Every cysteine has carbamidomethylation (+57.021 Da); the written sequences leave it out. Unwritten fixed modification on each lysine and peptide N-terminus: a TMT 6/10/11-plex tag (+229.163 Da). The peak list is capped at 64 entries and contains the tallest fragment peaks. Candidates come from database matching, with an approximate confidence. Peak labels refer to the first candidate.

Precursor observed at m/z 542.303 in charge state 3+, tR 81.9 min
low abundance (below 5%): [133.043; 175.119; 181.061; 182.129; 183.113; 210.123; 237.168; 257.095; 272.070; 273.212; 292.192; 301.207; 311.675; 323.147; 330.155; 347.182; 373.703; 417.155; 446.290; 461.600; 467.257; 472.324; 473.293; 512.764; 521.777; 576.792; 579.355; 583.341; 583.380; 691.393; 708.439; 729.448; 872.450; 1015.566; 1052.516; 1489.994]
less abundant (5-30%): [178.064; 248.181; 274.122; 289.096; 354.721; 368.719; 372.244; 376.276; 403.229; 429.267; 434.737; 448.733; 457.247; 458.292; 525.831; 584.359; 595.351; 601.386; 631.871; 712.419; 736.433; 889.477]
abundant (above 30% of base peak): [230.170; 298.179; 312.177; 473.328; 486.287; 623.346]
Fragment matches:
mz,ion
376.276,y1
473.328,y2
237.168,y2++
601.386,y3
729.448,y4
889.477,y5
301.207,b1
372.244,b2
429.267,b3
486.287,b4
623.346,b5
312.177,b5++
736.433,b6
368.719,b6++
448.733,b7++
512.764,b8++
576.792,b9++
583.380,y3-H2O
584.359,y3-NH3
712.419,y4-NH3
872.450,y5-NH3
273.212,a1
458.292,a4
595.351,a5
708.439,a6
274.122,int(LC)
289.096,int(CQ)
323.147,int(AGGH)
417.155,int(CQQ)
133.043,immonium C(cam)
230.170,intact tag
Proposed peptide: AAGGHLCQQPK
Conf.: 99%
Molecular formula: C64[13C]8H119N19[15N]2O19S
Monoisotopic mass: 1623.8921 Da
Intensity explained: 77%
Protein match: Mucin-5B (MUC5B, Q9HC84)
Species: Homo sapiens

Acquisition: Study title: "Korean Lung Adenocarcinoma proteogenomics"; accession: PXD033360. The specimen is from Homo sapiens. Experimental condition: material: lung tissue; clinical group: never-smoker lung adenocarcinoma without EGFR or ALK alteration; extract: tryptic peptides, high-pH reversed-phase fraction, global proteome; fraction: 22. The peptides result from digestion with trypsin. MS instrument: Q Exactive | fragmentation: HCD.